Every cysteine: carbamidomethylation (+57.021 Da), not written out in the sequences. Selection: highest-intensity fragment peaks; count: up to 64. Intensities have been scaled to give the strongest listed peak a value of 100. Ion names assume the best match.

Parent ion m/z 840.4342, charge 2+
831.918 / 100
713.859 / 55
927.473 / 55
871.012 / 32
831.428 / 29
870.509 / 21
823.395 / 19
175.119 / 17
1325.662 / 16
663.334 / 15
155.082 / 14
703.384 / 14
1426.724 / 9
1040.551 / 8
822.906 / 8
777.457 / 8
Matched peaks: 155.082 = b2, 175.119 = y1, 663.334 = y12++, 703.384 = y6, 713.859 = y13++, 823.395 = b9-NH3, 831.428 = precursor-H2O++, 831.918 = precursor-NH3++, 927.473 = y8, 1040.551 = y9, 1325.662 = y12, 1426.724 = y13
Interpretation: GPVTGNNISHANNKTR
Confidence: 0.90
Error: +2.3 ppm
Cleavages seen: 7 of 15
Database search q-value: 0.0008

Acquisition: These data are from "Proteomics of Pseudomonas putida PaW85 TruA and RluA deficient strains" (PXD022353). The sample was prepared from Pseudomonas putida KT2440. For digestion, trypsin was used. The data come from LTQ Orbitrap XL.